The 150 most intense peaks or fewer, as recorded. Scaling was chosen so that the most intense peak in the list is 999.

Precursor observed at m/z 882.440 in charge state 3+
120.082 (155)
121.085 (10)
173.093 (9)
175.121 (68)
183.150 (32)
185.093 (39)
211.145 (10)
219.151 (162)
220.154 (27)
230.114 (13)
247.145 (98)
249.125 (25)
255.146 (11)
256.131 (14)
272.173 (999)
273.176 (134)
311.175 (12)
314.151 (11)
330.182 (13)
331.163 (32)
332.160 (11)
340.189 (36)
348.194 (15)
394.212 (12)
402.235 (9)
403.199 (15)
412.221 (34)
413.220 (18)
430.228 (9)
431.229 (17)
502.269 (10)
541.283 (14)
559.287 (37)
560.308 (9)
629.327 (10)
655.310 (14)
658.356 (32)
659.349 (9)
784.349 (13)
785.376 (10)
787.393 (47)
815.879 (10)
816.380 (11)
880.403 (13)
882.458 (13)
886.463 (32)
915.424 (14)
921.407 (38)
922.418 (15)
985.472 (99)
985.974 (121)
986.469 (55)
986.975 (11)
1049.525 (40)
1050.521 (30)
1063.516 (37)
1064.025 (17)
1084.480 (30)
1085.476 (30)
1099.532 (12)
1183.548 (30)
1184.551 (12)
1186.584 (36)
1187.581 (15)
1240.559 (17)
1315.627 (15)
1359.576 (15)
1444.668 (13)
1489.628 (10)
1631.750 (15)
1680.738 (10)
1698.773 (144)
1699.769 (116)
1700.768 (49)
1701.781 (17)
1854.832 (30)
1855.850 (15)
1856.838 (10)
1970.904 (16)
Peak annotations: 120.082 is immonium F, 121.085 is immonium F 13C, 173.093 is int TA, 175.121 is y1, 183.150 is int PI-CO, 211.145 is int PI, 219.151 is a2, 220.154 is a2 13C, 230.114 is int TAG, 247.145 is b2, 249.125 is int FT, 255.146 is y2-NH3, 272.173 is y2, 273.176 is y2 13C, 330.182 is b3-H2O, 331.163 is int TTAG, 340.189 is int PIE, 348.194 is b3, 431.229 is b4-H2O, 502.269 is b5-H2O, 559.287 is b6-H2O, 629.327 is y5, 655.310 is int PIEWE, 658.356 is b7-H2O, 784.349 is int PIEWEE, 787.393 is y7, 815.879 is y13²⁺, 816.380 is y13²⁺ 13C, 880.403 is y14²⁺, 886.463 is y8, 985.472 is y16²⁺, 985.974 is y16²⁺ 13C, 986.469 is y16²⁺ 13C2, 986.975 is y16²⁺ 13C3, 1049.525 is y9, 1050.521 is y9 13C, 1063.516 is y18²⁺, 1064.025 is y18²⁺ 13C, 1186.584 is y10, 1187.581 is y10 13C, 1315.627 is y11, 1444.668 is y12
Top hit: VFTTAGVPIEWEEHYVGTEIDPR
ID confidence: 99%
Other contenders: nothing close
Observed mass: 2644.298 Da | Stretches of unproven order: V1-F2, T4-A5, G6-V7, P8-I9, G17-T18, E19-D21

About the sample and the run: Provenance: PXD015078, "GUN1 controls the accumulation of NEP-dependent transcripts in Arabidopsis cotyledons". Sample organism: Arabidopsis thaliana. Sample details: strain: Col-0; genotype: wild type; material: seedlings (cotyledons); treatment: lincomycin; time: 6 days after sowing; extract: soluble protein fraction. The digesting enzyme was trypsin. The spectra were recorded on Q Exactive.